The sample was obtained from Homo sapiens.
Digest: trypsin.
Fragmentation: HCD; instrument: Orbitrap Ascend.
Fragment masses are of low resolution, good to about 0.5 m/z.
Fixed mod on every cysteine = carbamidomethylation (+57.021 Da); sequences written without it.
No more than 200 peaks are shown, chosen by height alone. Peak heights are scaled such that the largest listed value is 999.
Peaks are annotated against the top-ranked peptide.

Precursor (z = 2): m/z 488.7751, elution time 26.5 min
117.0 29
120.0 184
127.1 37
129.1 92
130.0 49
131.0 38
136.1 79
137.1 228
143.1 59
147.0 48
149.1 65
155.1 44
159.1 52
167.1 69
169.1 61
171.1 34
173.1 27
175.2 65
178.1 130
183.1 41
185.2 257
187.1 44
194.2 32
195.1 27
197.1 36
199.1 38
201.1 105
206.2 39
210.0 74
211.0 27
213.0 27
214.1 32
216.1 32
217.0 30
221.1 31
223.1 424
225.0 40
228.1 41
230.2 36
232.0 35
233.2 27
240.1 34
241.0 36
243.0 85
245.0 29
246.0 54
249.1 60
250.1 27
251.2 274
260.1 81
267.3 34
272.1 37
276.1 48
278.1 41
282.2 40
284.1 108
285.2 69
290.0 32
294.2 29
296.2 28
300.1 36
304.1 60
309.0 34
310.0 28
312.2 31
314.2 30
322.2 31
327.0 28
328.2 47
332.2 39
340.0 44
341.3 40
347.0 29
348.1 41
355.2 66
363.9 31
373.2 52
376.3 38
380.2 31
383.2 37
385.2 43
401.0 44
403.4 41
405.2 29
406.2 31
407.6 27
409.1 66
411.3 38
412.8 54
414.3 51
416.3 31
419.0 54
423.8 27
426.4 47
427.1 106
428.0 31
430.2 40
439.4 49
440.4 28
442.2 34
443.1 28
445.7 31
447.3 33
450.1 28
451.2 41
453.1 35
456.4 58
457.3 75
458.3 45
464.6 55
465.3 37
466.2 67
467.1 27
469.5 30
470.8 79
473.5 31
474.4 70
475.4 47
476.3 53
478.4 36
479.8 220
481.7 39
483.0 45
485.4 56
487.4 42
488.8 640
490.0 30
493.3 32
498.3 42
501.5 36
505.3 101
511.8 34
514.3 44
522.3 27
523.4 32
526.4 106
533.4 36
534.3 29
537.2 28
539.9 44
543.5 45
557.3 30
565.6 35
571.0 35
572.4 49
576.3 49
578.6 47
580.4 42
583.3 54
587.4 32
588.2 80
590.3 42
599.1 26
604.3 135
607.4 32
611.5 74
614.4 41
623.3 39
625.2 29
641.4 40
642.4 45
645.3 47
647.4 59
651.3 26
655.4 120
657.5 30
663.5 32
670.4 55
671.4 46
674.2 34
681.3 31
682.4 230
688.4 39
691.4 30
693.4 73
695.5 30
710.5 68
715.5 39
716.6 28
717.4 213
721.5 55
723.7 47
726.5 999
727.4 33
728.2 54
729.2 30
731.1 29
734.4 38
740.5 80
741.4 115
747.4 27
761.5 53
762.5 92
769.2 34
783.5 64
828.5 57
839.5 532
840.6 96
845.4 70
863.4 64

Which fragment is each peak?
y1 +R(+10.01) = 185.2, y2 +E = 314.2, y4 +VL = 526.4, y5 +E = 655.4, y6 +A = 726.5, y7 +L = 839.5, b2 +HL = 251.2, b3 +A = 322.2, b6 +EVL = 663.5, a2 = 223.1, a3 = 294.2, parent-H2O 2+ = 479.8, y6 isotope = 727.4, y7 isotope = 840.6

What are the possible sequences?
1. HLAEVLER(+10.01) 99%

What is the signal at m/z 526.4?
The signal at m/z 526.4 is annotated y4: the last 4 residues (VLER), charge 1+.

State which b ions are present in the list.
b2, b3 and b6.

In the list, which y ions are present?
y1, y2, y4, y5, y6 and y7.